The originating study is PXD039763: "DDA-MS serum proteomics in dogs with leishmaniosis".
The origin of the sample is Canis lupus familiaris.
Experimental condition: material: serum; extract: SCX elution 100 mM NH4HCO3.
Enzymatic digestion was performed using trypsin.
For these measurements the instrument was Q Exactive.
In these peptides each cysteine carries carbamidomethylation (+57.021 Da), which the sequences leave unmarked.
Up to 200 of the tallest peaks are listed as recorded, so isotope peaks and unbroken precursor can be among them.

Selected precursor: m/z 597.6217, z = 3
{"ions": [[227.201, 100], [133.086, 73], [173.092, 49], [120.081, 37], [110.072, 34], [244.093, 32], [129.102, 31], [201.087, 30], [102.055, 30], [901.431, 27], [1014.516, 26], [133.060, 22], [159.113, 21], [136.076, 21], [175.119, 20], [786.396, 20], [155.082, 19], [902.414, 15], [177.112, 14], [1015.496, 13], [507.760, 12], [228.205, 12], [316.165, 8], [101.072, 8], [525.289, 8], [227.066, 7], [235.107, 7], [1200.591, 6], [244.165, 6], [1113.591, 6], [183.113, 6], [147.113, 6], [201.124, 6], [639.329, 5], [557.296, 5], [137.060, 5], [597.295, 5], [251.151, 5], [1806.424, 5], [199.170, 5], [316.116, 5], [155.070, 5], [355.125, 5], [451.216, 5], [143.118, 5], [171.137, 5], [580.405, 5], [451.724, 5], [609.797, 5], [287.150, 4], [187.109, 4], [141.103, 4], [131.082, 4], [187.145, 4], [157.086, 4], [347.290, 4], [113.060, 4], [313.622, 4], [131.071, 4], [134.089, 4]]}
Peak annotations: 175.12 y1; 525.29 y4; 639.33 y5; 786.40 y6; 901.43 y7; 451.22 y7++; 1014.52 y8; 507.76 y8++; 1113.59 y9; 557.30 y9++; 1200.59 y10; 201.09 b2; 316.12 b3; 173.09 a2; 101.07 imm Q; 102.06 imm E; 110.07 imm H; 120.08 imm F
Putative peptide: AEDQFSVIDFNHNVR (confident)
Mods: none | Matched intensity: 39% | Backbone bonds with an ion: 10 of 14 | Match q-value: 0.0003 | Observed mass: 1789.843 Da | Stretches of unproven order: A1-E2, Q4-F5, H12-V14